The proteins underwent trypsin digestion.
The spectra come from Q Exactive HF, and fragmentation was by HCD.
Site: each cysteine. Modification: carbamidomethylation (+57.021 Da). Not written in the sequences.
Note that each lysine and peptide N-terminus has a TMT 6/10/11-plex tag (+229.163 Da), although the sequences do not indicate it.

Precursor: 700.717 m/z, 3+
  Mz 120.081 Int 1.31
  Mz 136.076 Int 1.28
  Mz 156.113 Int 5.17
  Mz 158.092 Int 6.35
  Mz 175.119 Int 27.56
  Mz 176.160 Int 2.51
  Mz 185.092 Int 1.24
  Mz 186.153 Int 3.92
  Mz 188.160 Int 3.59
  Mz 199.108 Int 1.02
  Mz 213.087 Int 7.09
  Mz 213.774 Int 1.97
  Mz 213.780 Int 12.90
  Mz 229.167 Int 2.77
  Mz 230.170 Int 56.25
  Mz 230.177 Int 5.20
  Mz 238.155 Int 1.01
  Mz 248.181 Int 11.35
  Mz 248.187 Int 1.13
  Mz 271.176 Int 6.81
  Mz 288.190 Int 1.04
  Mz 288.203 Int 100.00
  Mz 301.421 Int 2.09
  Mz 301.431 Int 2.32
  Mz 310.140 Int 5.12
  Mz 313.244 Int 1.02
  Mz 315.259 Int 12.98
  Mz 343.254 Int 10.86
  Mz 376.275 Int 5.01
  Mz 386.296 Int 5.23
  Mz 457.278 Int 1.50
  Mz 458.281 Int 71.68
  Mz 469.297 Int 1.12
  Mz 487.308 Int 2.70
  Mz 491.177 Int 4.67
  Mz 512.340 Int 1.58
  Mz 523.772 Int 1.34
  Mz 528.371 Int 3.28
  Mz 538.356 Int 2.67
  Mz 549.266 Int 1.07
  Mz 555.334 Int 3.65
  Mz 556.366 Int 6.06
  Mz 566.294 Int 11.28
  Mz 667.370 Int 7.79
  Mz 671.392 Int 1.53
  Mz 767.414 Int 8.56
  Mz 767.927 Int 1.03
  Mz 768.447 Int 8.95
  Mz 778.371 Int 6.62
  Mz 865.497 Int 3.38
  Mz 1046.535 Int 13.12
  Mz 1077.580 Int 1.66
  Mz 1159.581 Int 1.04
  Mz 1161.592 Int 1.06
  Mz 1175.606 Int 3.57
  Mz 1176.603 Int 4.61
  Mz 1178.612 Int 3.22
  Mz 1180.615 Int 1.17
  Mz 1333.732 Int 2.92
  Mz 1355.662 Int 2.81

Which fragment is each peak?
175.119 [y1], 288.203 [y2], 566.294 [y4], 778.371 [y6], 1333.732 [y9], 667.370 [y9^2], 343.254 [b1], 458.281 [b2], 555.334 [b3], 767.414 [b5], 767.927 [b10^2], 158.092 [y1-NH3], 271.176 [y2-NH3], 549.266 [y4-NH3], 315.259 [a1], 185.092 [int. DP-CO], 199.108 [int. PT], 213.087 [int. DP], 310.140 [int. DPP], 491.177 [int. PDYD], 538.356 [int. PTK-H2O], 556.366 [int. PTK], 671.392 [int. DPTK], 768.447 [int. PDPTK], 865.497 [int. PPDPTK], 136.076 [imm. Y], 230.170 [whole tag]

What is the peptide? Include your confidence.
IDPPDPTKPDYDIR - 99%